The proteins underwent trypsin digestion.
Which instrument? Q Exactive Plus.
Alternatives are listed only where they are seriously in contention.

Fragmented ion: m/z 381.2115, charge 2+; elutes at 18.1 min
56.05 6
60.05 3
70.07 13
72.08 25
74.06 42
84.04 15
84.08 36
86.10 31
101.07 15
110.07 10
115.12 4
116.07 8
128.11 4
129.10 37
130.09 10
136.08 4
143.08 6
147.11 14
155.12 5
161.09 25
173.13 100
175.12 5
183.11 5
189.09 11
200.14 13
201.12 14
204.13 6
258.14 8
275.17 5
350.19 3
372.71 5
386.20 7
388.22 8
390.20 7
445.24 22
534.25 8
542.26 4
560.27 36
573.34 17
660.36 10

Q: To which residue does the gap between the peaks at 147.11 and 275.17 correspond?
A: gap=128.06; residue=glutamine (Q); residue mass=128.06

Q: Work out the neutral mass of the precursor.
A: In daltons, 760.408, from (m/z − 1.00728) × 2.

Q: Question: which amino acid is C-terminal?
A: K, lysine.

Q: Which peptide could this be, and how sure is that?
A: TSGLQQK
Confidence in the match: 0.99
Other contenders: none in contention

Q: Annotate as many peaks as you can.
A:
immonium S 60.05
a_1 74.06
immonium Q-NH3 84.04
immonium K-NH3 84.08
immonium L/I 86.10
immonium Q 101.07
y_1-H2O 129.10
y_1-NH3 130.09
y_1 147.11
a_2 161.09
b_2 189.09
y_2-NH3 258.14
y_2 275.17
y_3-NH3 386.20
y_5 573.34
y_6 660.36

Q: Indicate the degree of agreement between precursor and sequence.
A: Referenced to the computed m/z of 381.2112, the error is +0.7 ppm.